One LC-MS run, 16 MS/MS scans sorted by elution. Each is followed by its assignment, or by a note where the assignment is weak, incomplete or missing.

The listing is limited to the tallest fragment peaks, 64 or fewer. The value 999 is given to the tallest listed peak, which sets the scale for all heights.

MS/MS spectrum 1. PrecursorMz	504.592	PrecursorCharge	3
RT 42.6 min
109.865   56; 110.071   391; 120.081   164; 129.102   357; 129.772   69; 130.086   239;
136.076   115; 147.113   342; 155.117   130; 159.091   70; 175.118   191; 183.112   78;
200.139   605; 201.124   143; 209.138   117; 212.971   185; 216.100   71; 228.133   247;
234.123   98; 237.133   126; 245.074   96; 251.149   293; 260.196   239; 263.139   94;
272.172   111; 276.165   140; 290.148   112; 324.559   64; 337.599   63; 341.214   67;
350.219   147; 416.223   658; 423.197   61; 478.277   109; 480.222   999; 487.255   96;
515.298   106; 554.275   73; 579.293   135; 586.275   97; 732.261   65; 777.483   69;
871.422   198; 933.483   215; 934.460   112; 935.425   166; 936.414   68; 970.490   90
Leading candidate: NLLHVT[-18.0106]DTGVGM[+15.9949]TR
Probability correct: 35%
Other candidates: NLLHVTDT[-18.0106]GVGM[+15.9949]TR 35%; NLLHVTD[-18.0106]TGVGM[+15.9949]TR 15%
The peaks do not settle the modification site.
Annotated peaks (first sequence): y4 = 480.222, y4-CH4SO = 416.223, a2 = 200.139, H immonium = 110.071, LH internal = 251.149, b2 = 228.133, b9 = 933.483, y9-CH4SO = 871.422, y1 = 175.118, y9 = 935.425, LHV internal = 350.219, y2 = 276.165, y5 = 579.293, VT[-18.0106]-CO internal = 155.117, HV internal = 237.133, HV-CO internal = 209.138, y5^2 = 290.148, b4 = 478.277, y11^2 = 586.275, y10-CH4SO = 970.490, VT[-18.0106] internal = 183.112, y11-CH4SO^2 = 554.275, b3 = 341.214, y3 = 423.197

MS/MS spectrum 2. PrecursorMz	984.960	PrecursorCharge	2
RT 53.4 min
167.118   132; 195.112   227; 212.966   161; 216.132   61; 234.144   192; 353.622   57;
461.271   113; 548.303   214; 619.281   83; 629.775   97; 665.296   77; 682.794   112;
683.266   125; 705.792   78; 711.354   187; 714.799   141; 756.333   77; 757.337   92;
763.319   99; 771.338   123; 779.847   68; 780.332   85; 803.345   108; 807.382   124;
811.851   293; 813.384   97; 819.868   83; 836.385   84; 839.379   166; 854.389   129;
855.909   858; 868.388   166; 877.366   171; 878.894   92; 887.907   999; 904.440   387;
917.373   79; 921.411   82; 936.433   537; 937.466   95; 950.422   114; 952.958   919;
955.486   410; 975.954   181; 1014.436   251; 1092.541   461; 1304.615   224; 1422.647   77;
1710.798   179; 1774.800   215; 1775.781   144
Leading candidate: PPPPM[+15.9949]EPDHPFYSNISK
Probability correct: 98%
Annotated peaks: y15^2 = 887.907, precursor-CH4SO^2 = 952.958, y15-CH4SO^2 = 855.909, y16^2 = 936.433, y9 = 1092.541, y8 = 955.486, b14^2 = 811.851, b9 = 1014.436, b2 = 195.112, y11 = 1304.615, y15 = 1774.800, y5 = 548.303, y2 = 234.144, y6 = 711.354, precursor-H2O^2 = 975.954, y15-CH4SO = 1710.798, b8 = 877.366, b15^2 = 868.388, y14^2 = 839.379, a2 = 167.118, PPM[+15.9949]EPD internal = 683.266, y14-CH4SO^2 = 807.382, y4 = 461.271, b14-NH3^2 = 803.345, b11^2 = 629.775, y8-H2O = 937.466, y15-H2O^2 = 878.894, b6 = 665.296, y2-H2O = 216.132

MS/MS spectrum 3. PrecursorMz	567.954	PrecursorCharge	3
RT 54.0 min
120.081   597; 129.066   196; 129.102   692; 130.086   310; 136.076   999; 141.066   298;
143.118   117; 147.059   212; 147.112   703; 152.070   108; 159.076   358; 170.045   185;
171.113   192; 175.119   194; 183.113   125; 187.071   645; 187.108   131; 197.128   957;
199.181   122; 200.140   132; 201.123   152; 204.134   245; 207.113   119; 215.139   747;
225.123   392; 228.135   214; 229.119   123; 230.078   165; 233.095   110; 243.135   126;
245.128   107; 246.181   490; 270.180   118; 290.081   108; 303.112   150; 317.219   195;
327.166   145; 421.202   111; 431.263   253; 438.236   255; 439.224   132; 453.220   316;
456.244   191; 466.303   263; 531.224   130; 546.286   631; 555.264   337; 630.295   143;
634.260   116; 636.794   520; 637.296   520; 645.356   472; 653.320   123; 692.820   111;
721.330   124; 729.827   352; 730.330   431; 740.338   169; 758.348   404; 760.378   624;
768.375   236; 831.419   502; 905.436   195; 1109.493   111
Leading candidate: QVIDC[+71.0371]QLADVN[+0.9840]NIGK
Probability correct: 95%
Other candidates: QVIDC[+71.0371]QLADVNN[+0.9840]IGK 5%
The peaks do not settle the modification site.
Annotated peaks (first sequence): y1 = 147.112, y1-H2O = 129.102, y5 = 546.286, y7 = 760.378, y8 = 831.419, y6 = 645.356, b6 = 758.348, y1-NH3 = 130.086, b4-H2O = 438.236, y4 = 431.263, y2 = 204.134, b2 = 228.135, y3 = 317.219, b4 = 456.244, b6-H2O = 740.338, b5 = 630.295, a2 = 200.140, y2-NH3 = 187.108, IDC[+71.0371]Q internal = 531.224

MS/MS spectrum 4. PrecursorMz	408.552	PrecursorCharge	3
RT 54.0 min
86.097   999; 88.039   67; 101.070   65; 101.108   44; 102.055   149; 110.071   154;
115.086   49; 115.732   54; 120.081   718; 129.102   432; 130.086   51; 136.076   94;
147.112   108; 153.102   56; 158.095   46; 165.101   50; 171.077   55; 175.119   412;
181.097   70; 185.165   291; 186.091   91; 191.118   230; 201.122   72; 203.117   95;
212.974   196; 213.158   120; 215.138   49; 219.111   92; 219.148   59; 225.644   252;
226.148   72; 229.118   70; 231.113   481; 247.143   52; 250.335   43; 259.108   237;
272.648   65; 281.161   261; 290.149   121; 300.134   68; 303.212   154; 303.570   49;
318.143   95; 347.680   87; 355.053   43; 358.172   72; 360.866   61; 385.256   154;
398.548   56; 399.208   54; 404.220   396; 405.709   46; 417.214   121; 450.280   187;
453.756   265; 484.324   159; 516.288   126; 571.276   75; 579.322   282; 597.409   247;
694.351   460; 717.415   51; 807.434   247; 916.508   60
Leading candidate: ST[-18.0106]FVLDEFKR
Probability correct: 65%
Other candidates: S[-18.0106]TFVLDEFKR 25%
The peaks do not settle the modification site.
Annotated peaks (first sequence): L/I immonium = 86.097, F immonium = 120.081, T[-18.0106]F internal = 231.113, y5 = 694.351, y1 = 175.119, y6^2 = 404.220, VL-CO internal = 185.165, y4 = 579.322, y7^2 = 453.756, y4-H2O^2 = 281.161, y3^2 = 225.644, y6 = 807.434, y3 = 450.280, y2 = 303.212, E immonium = 102.055, a3 = 290.149, b4 = 417.214, VL internal = 213.158, T[-18.0106]F-CO internal = 203.117, b3 = 318.143, y5^2 = 347.680, LD-CO internal = 201.122, LD internal = 229.118, b3-H2O = 300.134, D immonium = 88.039, FV-CO internal = 219.148, b2 = 171.077, b4-H2O = 399.208, FV internal = 247.143, y1-NH3 = 158.095, K immonium = 101.108

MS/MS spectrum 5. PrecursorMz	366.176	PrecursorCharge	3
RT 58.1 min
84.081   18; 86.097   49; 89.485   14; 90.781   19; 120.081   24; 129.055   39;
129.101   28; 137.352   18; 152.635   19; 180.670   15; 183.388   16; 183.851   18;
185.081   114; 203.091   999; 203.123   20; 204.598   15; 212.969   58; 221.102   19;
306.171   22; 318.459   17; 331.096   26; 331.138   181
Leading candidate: NTSQETM[+15.9949]LR at M+1
Probability correct: 35%
Other candidates: something else 65%
Annotated peaks: L/I immonium = 86.097

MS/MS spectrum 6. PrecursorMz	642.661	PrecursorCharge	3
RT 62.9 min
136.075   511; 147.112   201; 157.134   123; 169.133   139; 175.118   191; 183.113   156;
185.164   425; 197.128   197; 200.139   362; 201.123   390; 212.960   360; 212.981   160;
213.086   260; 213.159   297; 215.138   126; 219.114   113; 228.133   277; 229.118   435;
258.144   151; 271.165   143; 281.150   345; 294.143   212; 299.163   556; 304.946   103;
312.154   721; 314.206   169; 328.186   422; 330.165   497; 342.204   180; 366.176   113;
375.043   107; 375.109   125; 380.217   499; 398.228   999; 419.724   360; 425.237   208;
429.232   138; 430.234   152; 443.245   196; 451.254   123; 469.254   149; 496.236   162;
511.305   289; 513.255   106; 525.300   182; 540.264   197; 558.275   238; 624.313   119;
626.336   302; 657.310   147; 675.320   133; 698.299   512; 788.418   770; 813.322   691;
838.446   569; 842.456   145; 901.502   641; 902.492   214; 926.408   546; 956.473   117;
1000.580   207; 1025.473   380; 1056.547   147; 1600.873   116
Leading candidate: KSGN[+0.9840]SVTLLVLDGDSYEK
Probability correct: 80%
Other candidates: something else 20%
Annotated peaks: b8 = 788.418, y7 = 813.322, b9 = 901.502, y8 = 926.408, y6 = 698.299, Y immonium = 136.075, VLD internal = 328.186, y9 = 1025.473, y11^2 = 626.336, b10 = 1000.580, y1 = 147.112, VTL internal = 314.206, y2-H2O = 258.144, b7-H2O = 657.310, b7 = 675.320, b9^2 = 451.254

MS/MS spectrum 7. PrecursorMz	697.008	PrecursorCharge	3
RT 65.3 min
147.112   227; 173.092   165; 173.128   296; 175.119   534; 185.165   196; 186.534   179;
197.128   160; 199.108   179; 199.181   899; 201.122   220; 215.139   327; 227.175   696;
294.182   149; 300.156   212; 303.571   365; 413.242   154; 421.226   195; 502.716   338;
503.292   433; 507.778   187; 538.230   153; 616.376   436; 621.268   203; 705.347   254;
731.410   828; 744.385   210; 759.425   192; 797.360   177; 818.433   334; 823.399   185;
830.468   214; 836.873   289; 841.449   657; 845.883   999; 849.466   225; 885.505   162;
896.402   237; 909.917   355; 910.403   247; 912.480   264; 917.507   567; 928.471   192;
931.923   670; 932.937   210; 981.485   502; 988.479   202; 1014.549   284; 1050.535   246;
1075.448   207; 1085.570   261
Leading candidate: ILATPPEEDAPSVDITNIR and a calcium ion in place of two protons (+37.947 Da), position not fixed by the fragments
Probability correct: 90%
Annotated peaks: y15^2 = 845.883, a2 = 199.181, y6 = 731.410, b2 = 227.175, y17^2 = 931.923, y8 = 917.507, y1 = 175.119, y5 = 616.376, y4 = 503.292, IT internal = 215.139, y15-H2O^2 = 836.873, y9 = 1014.549, y16^2 = 896.402, y7 = 830.468, b10 = 1075.448, y18^2 = 988.479, y9^2 = 507.778, TP internal = 199.108, y14^2 = 797.360, AT internal = 173.092, IT-H2O internal = 197.128

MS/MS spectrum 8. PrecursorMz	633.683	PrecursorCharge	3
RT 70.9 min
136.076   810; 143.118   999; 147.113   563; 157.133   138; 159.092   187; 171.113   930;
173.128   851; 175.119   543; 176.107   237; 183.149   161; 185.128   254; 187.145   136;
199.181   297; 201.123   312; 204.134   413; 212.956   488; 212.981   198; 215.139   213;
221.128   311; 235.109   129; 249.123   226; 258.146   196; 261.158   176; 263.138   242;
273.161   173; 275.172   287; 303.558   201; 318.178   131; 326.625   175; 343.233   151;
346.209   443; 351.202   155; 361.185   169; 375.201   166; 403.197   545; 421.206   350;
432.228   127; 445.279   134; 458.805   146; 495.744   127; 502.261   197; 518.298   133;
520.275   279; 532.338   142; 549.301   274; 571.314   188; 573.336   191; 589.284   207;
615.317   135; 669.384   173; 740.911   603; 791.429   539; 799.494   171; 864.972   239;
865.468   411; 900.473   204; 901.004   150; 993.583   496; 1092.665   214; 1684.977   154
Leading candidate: VAFTGSTE[+14.0157]VGHLIQVAAGK
Probability correct: 85%
Other candidates: something else 15%
Annotated peaks: a2 = 143.118, b2 = 171.113, y15^2 = 740.911, y1 = 147.113, y16^2 = 791.429, y10 = 993.583, y4 = 346.209, y2 = 204.134, y17^2 iso1 = 865.468, y3 = 275.172, y17^2 = 864.972, y11 = 1092.665, y18^2 = 900.473, y3-NH3 = 258.146, y6 = 573.336, y7-NH3 = 669.384, y8 = 799.494, y5 = 445.279, b3 = 318.178

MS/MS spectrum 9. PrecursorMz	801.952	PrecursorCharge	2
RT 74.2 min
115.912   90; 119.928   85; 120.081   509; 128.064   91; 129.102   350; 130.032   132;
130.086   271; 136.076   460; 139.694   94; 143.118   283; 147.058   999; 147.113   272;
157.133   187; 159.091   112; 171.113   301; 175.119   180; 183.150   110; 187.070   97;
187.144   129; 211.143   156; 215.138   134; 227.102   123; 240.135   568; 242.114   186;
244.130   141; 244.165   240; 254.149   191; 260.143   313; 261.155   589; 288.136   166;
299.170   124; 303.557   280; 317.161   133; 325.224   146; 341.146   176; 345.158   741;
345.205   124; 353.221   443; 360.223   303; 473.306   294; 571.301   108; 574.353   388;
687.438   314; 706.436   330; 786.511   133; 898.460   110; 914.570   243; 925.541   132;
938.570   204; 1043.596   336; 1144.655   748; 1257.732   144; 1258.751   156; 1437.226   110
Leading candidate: VAC[+71.0371]ITEQVLTLVNK at M+1
Probability correct: 99%
Annotated peaks: y10 = 1144.655, b3 = 345.158, y2 = 261.155, y5 = 574.353, y1-H2O = 129.102, y9 = 1043.596, y6 = 687.438, C[+71.0371]I-CO internal = 260.143, y3 = 360.223, b2 = 171.113, y4 = 473.306, a2 = 143.118, y1 = 147.113, y1-NH3 = 130.086, y8 = 914.570, C[+71.0371]I internal = 288.136, y11 = 1257.732, y2-NH3 = 244.130, IT internal = 215.138, y7 = 786.511, a3 = 317.161, IT-CO internal = 187.144

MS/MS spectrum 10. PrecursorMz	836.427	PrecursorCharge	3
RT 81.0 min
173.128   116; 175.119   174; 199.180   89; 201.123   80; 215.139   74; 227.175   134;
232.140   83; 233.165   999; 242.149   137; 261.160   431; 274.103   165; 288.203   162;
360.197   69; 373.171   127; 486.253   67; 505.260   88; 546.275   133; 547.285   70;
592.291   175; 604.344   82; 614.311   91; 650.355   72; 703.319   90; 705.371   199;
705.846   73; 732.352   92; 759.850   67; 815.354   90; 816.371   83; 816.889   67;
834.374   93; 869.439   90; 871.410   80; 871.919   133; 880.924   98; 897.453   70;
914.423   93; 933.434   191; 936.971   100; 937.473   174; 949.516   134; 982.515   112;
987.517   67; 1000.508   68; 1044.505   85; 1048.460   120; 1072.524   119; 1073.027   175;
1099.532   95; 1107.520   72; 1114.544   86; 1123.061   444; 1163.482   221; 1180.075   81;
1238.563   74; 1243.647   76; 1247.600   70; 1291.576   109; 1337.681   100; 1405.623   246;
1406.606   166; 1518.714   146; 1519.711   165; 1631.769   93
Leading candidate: FLTGDVIQIINKDDSNWWQGR at M+2
Probability correct: 98%
Annotated peaks: a2 = 233.165, y19^2 = 1123.061, b2 = 261.160, y11 = 1405.623, y9 = 1163.482, y7 = 933.434, y18^2 iso1 = 1073.027, y1 = 175.119, y15^2 iso1 = 937.473, TGD internal = 274.103, y12 iso1 = 1519.711, y12 = 1518.714, IQ internal = 242.149, II internal = 227.175, y4 = 546.275, y14-NH3^2 = 871.919, TGDV internal = 373.171, y8 = 1048.460, y18^2 = 1072.524, y10 = 1291.576, y15^2 = 936.971, y13 = 1631.769, y5 = 732.352, y11^2 = 703.319, II-CO internal = 199.180, y19-NH3^2 = 1114.544, y2 = 232.140, y14-H2O^2 = 871.410, LT internal = 215.139, y3 = 360.197, y12^2 = 759.850

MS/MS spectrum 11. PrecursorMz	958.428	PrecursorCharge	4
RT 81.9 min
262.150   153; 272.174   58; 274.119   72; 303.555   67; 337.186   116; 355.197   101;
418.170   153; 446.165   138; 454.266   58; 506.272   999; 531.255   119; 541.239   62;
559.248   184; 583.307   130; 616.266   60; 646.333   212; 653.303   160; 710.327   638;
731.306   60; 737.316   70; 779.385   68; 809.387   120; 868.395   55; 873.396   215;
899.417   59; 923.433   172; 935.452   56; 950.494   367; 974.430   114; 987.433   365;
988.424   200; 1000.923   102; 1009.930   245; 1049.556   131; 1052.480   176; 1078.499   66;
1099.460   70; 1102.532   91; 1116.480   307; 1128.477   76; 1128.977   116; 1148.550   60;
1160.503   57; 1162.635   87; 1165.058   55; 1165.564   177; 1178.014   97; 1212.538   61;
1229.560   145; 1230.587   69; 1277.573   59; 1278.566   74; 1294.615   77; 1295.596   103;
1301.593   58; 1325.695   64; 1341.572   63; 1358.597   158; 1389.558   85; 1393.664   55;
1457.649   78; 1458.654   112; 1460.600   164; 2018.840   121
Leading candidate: GSDWLGDQDAIHYMTEQAPASVVELENYGM[+15.9949]PFSR at M+1
Probability correct: 75%
Other candidates: something else 25%
Annotated peaks: y4 = 506.272, y6 = 710.327, y8 = 987.433, y9 = 1116.480, b18^2 = 1009.930, y7 = 873.396, y6-CH4SO = 646.333, b5 = 559.248, y10-CH4SO = 1165.564, y9-CH4SO = 1052.480, y8-CH4SO = 923.433, y5 = 653.303, y11 = 1358.597, a4 = 418.170, y2 = 262.150, y10 = 1229.560, b4 = 446.165, PASVVE internal = 583.307, b18 = 2018.840, y7-CH4SO = 809.387, a5 = 531.255, b21-NH3^2 = 1128.977, b17^2 = 974.430, b13 = 1458.654, b18-H2O^2 = 1000.923, PASV internal = 355.197, b22-H2O^2 = 1178.014, y12 = 1457.649, b21-H2O^2 = 1128.477, b12-H2O iso1 = 1278.566, y9-NH3 = 1099.460, y11-NH3 = 1341.572, b5-H2O = 541.239, y10-NH3 = 1212.538, b7 = 731.306, b6 = 616.266, b12-H2O = 1277.573, PASVV internal = 454.266, y12-CH4SO = 1393.664

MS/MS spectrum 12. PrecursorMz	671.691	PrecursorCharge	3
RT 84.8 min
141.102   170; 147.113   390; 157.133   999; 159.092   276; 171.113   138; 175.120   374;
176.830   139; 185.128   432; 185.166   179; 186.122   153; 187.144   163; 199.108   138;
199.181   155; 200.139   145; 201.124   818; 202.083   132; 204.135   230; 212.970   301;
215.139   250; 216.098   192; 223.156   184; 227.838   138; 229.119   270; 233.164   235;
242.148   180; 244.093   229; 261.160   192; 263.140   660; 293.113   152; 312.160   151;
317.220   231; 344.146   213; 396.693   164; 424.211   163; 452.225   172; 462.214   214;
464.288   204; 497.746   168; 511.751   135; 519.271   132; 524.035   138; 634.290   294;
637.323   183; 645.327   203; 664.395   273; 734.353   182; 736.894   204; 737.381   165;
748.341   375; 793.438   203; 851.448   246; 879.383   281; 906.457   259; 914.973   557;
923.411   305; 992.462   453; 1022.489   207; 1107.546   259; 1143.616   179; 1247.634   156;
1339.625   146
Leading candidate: AIENIDTLTNLESLFLGK plus a sodium ion in place of a proton (+21.982 Da), site not determined
Probability correct: 90%
Annotated peaks: a2 = 157.133, y16^2 = 914.973, b2 = 185.128, y1 = 147.113, y6 = 664.395, y16-NH3^2 = 906.457, b10 = 1107.546, y3 = 317.220, y2 = 204.135, y13^2 = 736.894, y4 = 464.288, y7 = 793.438, y2-H2O = 186.122

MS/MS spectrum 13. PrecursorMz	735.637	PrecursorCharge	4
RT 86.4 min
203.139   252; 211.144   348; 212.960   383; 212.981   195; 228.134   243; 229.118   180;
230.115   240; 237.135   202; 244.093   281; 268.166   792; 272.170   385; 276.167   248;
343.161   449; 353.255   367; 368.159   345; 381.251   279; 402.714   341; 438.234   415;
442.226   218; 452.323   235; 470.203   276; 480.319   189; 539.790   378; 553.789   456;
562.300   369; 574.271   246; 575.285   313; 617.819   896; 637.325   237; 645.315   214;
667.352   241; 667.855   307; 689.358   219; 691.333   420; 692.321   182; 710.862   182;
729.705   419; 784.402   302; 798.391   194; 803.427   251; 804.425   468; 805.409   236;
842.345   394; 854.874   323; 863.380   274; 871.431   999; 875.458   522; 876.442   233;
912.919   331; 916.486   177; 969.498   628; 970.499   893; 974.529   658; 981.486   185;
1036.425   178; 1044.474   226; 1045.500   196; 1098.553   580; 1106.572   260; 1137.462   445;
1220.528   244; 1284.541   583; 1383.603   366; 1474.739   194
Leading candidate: HVPEEVLAVLEQEPIVLPAWDPM[+15.9949]GALA
Probability correct: 85%
Other candidates: something else 15%
Annotated peaks: b9 = 974.529, b8 = 875.458, b7 = 804.425, b6 = 691.333, b8^2 = 438.234, b7^2 = 402.714, y6 = 575.285, y2 = 203.139, y10 = 1044.474, b2 = 237.135

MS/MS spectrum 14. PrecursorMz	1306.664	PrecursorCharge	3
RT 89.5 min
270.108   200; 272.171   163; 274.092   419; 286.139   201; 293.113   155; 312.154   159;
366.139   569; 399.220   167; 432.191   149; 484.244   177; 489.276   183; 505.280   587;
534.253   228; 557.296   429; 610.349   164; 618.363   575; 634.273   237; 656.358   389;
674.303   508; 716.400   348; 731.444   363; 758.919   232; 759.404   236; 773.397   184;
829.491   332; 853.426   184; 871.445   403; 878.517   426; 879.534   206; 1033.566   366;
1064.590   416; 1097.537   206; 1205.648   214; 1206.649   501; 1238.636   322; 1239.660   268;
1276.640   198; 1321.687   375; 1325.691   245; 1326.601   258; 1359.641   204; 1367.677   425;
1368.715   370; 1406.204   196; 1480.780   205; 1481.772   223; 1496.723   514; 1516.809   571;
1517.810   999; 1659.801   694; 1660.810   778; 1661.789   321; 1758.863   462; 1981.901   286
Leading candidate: DLGLSAVQSPSGLVGVYNGETLVYEESSWFIINMIK at M+2
Probability correct: 70%
Other candidates: DLGLSAVQSPSGLVGVYN[+0.9840]GETLVYEESSWFIINMIK at M+1 20%
The extra dalton could be deamidation or an isotope peak.
Annotated peaks (first sequence): y13 iso1 = 1660.810, y13 = 1659.801, y4 = 505.280, y5 = 618.363, y12 = 1496.723, y14 = 1758.863, b6 = 557.296, y7 = 878.517, y11 = 1367.677, y8 = 1064.590, b9 = 871.445, b7 = 656.358, y6 = 731.444, y10 = 1238.636, b16 iso1 = 1481.772, b16 = 1480.780, b3 = 286.139, b9-H2O = 853.426, b4 = 399.220

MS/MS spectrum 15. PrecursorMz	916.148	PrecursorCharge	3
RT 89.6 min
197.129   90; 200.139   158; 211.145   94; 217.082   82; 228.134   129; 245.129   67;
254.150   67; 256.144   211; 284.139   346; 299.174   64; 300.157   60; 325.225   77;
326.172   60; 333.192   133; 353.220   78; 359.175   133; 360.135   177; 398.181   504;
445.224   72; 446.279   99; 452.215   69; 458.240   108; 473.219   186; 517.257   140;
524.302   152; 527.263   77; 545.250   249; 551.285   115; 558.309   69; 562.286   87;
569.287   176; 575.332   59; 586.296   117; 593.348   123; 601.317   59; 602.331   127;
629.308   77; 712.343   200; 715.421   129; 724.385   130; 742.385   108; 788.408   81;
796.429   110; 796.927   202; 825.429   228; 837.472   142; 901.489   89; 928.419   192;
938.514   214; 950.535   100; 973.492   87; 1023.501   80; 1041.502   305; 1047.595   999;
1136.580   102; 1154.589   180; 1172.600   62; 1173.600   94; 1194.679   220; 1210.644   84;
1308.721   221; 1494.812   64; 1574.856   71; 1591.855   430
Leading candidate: SEPVGVC[+71.0371]GQIIPWNFPLLMFLWK at M+1
Probability correct: 99%
Annotated peaks: y8 = 1047.595, PWN internal = 398.181, y12 = 1591.855, PW internal = 284.139, b10 = 1041.502, PWNF internal = 545.250, y10 = 1308.721, y9 = 1194.679, PW-CO internal = 256.144, y12^2 iso1 = 796.927, b9 = 928.419, C[+71.0371]GQI internal = 473.219, b11 = 1154.589, C[+71.0371]GQ internal = 360.135, b6 = 569.287, y8^2 = 524.302, y6 = 837.472, y2 = 333.192, y5 = 724.385, PLLMFL internal = 715.421, y4 = 593.348, b6-H2O = 551.285, y12^2 = 796.429, b11-H2O = 1136.580, y3 = 446.279, IP internal = 211.145, PV internal = 197.129, b2 = 217.082, b10-H2O = 1023.501, PVGV internal = 353.220, PVGVC[+71.0371] internal = 527.263, b5-H2O = 452.215, PVG internal = 254.150, FP internal = 245.129, GQI internal = 299.174, y11 = 1494.812, EPV internal = 326.172, y4-H2O = 575.332

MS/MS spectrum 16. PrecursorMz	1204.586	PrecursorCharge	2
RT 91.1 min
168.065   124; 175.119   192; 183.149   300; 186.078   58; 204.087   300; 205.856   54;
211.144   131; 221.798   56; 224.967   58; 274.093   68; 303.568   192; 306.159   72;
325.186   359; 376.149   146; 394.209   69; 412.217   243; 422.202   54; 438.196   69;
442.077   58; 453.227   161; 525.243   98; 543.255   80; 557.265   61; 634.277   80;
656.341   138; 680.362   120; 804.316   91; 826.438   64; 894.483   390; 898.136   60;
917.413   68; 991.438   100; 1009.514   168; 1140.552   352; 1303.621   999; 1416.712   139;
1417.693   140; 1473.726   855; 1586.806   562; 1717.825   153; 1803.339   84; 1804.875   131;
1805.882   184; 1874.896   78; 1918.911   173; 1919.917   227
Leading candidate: YDPINSMLGIYMDTLNIFMR at M+1
Probability correct: 98%
Annotated peaks: y10 = 1303.621, y12 = 1473.726, y13 = 1586.806, y7 = 894.483, PIN internal = 325.186, y9 = 1140.552, PI-CO internal = 183.149, PINS internal = 412.217, y16 iso1 = 1919.917, y1 = 175.119, y15 iso1 = 1805.882, y16 = 1918.911, y8 = 1009.514, y3 = 453.227, y14 = 1717.825, b3 = 376.149, y11 = 1416.712, PINSML internal = 656.341, y15 = 1804.875, PI internal = 211.144, y5 = 680.362, b7-NH3 = 804.316, PINSM internal = 543.255, y2 = 306.159, b8-NH3 = 917.413

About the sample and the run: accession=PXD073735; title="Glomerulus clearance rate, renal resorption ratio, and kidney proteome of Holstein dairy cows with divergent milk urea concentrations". Material from Bos taurus was analysed. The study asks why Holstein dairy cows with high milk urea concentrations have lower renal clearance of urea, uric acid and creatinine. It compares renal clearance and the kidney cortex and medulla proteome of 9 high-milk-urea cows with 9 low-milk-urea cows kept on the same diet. Digestion protease: trypsin. Instrument of acquisition: Q Exactive HF.